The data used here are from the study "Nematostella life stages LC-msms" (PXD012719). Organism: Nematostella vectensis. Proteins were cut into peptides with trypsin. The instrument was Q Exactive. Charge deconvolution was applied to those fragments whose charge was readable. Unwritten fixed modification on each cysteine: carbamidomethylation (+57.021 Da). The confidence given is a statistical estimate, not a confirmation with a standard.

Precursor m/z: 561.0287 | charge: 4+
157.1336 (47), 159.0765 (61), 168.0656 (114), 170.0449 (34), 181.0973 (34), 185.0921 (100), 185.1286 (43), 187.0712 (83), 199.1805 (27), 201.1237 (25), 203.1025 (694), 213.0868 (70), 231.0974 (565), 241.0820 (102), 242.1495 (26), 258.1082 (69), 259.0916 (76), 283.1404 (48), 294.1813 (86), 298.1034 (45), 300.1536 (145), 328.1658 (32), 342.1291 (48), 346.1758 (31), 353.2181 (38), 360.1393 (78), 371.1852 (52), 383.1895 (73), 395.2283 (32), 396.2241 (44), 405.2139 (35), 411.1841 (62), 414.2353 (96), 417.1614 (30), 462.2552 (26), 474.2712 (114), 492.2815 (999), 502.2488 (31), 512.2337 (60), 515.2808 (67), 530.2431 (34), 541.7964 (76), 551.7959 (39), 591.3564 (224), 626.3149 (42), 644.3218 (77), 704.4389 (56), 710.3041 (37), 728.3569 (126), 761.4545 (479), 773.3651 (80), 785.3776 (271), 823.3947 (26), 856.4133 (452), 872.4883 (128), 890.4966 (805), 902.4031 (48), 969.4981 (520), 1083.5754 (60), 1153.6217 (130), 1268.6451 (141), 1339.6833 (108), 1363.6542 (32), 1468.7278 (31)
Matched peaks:
mz,ion
242.15,int LAG
258.11,int ADA
283.14,b3-H2O
300.15,int DAI
342.13,int TEE-H2O
360.14,int TEE
396.22,b4-H2O
414.24,b4
462.26,y4
515.28,b5
541.80,y10++
626.31,b6-H2O
644.32,b6
728.36,y6
773.37,b7
785.38,y7
856.41,y8
902.40,b8
969.50,y9
1153.62,y11
1268.65,y12
1339.68,y13
1468.73,y14
Top candidate: GDKITEEEADAILAGHEDTVK (0.99)
Calculated monoisotopic mass: 2240.0808 Da
Error: +2.2 ppm
Share of listed intensity explained: 32%
Bond coverage: 13 of 20
From protein: EF-hand domain-containing protein (NEMVEDRAFT_v1g160634, A7RMQ2)
Residues: 111-131
Protein's organism: Nematostella vectensis